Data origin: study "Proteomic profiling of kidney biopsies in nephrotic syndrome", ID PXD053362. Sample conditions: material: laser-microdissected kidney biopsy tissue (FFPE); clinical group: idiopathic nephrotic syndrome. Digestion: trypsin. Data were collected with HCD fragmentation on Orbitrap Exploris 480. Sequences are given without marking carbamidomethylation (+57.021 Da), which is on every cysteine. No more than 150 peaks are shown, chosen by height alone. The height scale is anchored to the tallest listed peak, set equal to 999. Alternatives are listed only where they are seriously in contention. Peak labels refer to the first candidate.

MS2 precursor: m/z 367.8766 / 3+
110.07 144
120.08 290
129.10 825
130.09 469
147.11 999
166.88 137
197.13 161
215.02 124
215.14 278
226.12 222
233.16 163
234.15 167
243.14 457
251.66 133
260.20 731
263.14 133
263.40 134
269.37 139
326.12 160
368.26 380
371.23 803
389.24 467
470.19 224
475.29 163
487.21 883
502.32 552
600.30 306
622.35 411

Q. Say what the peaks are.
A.
y1	147.11
y2	260.20
y3	389.24
y4	502.32
y4²⁺	251.66
b4	487.21
b5	600.30
y1-H2O	129.10
y1-NH3	130.09
y3-H2O	371.23
b2-NH3	226.12
b4-NH3	470.19

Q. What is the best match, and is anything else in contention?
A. NKEDIIELK, firm